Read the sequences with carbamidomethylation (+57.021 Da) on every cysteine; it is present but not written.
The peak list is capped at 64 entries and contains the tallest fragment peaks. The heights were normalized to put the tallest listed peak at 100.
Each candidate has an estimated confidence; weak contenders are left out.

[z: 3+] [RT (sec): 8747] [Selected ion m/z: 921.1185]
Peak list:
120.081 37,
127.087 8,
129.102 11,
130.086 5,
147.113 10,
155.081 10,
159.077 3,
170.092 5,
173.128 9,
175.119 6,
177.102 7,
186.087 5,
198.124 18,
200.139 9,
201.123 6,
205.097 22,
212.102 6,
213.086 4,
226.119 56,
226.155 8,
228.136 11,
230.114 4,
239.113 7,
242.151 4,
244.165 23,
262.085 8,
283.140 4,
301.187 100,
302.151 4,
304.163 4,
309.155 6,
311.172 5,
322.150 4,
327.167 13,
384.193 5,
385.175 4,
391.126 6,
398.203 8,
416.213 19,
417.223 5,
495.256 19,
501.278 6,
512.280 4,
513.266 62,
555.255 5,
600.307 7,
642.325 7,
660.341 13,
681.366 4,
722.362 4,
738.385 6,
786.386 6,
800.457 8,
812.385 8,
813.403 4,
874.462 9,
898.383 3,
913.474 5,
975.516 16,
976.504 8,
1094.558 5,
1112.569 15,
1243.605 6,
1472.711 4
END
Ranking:
1) FGVPQTGGNTCVANFVHTTIFPN(+0.98)GPK	90%
Modified residues: deamidation on N23; Intensity explained: 73%; Bonds covered: 11 of 25; From protein: Aldehyde ferredoxin oxidoreductase (PMI0069, B4EU06); Species: Proteus mirabilis; Precursor neutral mass: 2760.334 Da
Fragment annotation: y3 at 301.187, y5 at 513.266, int PQ at 226.119, immonium F at 120.081, y2 at 244.165, b2 at 205.097, y4 at 416.213, int PQ-CO at 198.124, y9 at 975.516, y10 at 1112.569, int PQT at 327.167, y6 at 660.341, y1-H2O at 129.102, y1 at 147.113, int GP at 155.081, y8 at 874.462, int TC at 262.085, int GP-CO at 127.087, y2-H2O at 226.155, y4-H2O at 398.203, int HT at 239.113, a2 at 177.102, int PQT-H2O at 309.155, int QT-H2O at 212.102, y1-NH3 at 130.086, int PQTGGN at 555.255, int AN at 186.087, y10-H2O at 1094.558, b3 at 304.163, int QT at 230.114, int PN(+0.98) at 213.086, int TG at 159.077

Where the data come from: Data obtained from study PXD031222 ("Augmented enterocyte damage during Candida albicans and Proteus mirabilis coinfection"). Species in the dataset: Candida albicans and Proteus mirabilis HI4320. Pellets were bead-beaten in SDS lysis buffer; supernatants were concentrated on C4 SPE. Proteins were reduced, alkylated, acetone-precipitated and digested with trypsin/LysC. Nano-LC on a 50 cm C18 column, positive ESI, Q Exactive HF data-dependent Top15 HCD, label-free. Conditions of this sample: strain: HI4320; medium: KBM cell culture medium; treatment: none (unconditioned medium); time: 5 h. Proteins were subjected to digestion with trypsin. For these measurements the instrument was Q Exactive HF.